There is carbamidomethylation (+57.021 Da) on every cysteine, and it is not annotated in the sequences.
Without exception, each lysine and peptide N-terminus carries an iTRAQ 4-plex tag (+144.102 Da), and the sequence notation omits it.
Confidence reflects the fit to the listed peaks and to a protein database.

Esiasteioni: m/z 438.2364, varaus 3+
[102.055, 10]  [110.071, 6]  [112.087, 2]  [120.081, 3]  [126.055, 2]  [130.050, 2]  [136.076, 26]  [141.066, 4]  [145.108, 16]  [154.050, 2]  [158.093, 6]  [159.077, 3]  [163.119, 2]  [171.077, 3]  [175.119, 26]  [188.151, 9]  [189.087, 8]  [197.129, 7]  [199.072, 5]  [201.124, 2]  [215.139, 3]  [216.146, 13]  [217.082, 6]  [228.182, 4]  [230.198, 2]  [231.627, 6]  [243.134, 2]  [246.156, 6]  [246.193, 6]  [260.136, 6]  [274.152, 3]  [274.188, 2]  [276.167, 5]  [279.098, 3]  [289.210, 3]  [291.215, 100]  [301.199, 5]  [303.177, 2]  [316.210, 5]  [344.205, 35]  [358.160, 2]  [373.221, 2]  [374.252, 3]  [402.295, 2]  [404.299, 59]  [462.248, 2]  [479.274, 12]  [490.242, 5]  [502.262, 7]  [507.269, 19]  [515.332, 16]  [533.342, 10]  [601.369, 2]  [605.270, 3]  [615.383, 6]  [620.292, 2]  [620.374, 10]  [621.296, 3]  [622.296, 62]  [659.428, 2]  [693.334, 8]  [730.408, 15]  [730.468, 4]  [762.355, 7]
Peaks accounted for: immonium E (102.055); immonium Y (136.076); internal AS-H2O (141.066); intact tag (145.108); internal AS (159.077); a_1 (188.151); internal SE-CO (189.087); internal SE-H2O (199.072); internal EL-CO (215.139); b_1 (216.146); internal SE (217.082); internal EL (243.134); y_1-NH3 (274.188); internal YD (279.098); y_1 (291.215); a_2 (316.210); b_2 (344.205); y_2 (404.299); a_3 (479.274); b_3-NH3 (490.242); b_3 (507.269); y_3-H2O (515.332); y_3 (533.342); b_4-NH3 (605.270); y_4 (620.374); b_4 (622.296); b_5 (693.334); b_6-H2O (762.355)
ID: AQYDASELK (firm, 99%)
PTMs: only the fixed ones | Theoretical neutral mass: 1311.6914 Da | Precursor error: -3.1 ppm | Share of listed intensity explained: 73% | Taxon: Mus musculus | Termini: one end was not made by the enzyme | Stretches of unproven order: none

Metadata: The sample derives from Mus musculus. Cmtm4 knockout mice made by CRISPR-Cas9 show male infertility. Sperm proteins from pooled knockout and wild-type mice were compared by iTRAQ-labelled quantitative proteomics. Sample details: material: sperm; itraq mix: Cmtm4 knockout and wild type. Proteins were digested with trypsin. Mass spectrometer: Q Exactive.